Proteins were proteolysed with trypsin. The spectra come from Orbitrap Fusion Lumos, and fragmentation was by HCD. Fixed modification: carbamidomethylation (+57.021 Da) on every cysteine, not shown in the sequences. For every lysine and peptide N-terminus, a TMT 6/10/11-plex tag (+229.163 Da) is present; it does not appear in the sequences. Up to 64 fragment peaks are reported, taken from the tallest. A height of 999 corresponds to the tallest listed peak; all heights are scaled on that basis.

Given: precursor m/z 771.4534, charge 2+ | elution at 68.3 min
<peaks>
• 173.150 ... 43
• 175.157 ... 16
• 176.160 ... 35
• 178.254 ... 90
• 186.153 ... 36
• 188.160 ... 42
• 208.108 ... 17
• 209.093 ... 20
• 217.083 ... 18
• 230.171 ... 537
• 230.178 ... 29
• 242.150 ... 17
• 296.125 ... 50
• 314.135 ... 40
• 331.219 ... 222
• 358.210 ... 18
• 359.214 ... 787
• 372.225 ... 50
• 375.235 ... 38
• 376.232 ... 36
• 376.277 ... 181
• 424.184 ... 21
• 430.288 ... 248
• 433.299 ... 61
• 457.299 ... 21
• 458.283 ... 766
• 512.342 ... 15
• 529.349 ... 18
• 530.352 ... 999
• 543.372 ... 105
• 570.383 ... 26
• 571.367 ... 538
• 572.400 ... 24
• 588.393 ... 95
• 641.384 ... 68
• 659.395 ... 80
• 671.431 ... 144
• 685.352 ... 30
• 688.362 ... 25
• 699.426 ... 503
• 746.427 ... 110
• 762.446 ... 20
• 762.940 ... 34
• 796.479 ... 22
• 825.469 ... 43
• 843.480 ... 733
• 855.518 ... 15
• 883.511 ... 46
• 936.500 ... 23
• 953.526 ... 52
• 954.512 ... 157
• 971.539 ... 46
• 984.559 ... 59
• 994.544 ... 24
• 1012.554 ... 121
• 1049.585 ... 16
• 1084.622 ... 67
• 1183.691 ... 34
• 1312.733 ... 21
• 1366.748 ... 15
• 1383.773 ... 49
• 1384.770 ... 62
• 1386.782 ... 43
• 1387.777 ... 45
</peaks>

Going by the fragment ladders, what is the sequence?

Neutral mass 1540.892 Da (precursor m/z 771.4534, 2+).

y ions, from the C-terminus, starting at water plus a proton (19.018):
y1 376.277: +357.259 = K(+229.16)
y2 433.299: +57.022 = G
y3 530.352: +97.053 = P
y4 659.395: +129.043 = E
y5 746.427: +87.032 = S
y6 843.480: +97.053 = P
y7 971.539: +128.059 = Q
y8 1084.622: +113.083 = L/I
y9 1183.691: +99.069 = V
The gap from the last y ion to the whole peptide (MH+) is 358.21, which corresponds to E with the terminal +229.16

In the b series, reading runs from the N-terminus and begins at a proton (1.007):
b1 359.214: +358.207 = E with the terminal +229.16
b2 458.283: +99.069 = V
b3 571.367: +113.084 = L/I
b4 699.426: +128.059 = Q
b5 796.479: +97.053 = P
b6 883.511: +87.032 = S
b7 1012.554: +129.043 = E
MH+ less water exceeds the last b ion by 511.33, corresponding to an unassigned stretch

Result: EVIQPSEPGK, 1540.887 Da (calculated). The mass differences alone cannot distinguish L from I.

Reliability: secure
Peak labels: [(530.352, "y3"), (359.214, "b1"), (458.283, "b2"), (843.480, "y6"), (571.367, "b3"), (230.171, "cleaved tag"), (699.426, "b4"), (430.288, "a2"), (331.219, "a1"), (376.277, "y1"), (954.512, "y7-NH3"), (671.431, "a4"), (1012.554, "b7"), (746.427, "y5"), (543.372, "a3"), (659.395, "y4"), (641.384, "y4-H2O"), (1084.622, "y8"), (433.299, "y2"), (984.559, "a7"), (953.526, "y7-H2O"), (296.125, "int PSE-H2O"), (883.511, "b6"), (971.539, "y7"), (825.469, "y6-H2O"), (314.135, "int PSE"), (1183.691, "y9"), (762.940, "parent-NH3^2"), (994.544, "b7-H2O"), (796.479, "b5"), (762.446, "parent-H2O^2"), (217.083, "int SE"), (242.150, "int IQ"), (855.518, "a6"), (512.342, "y3-H2O")]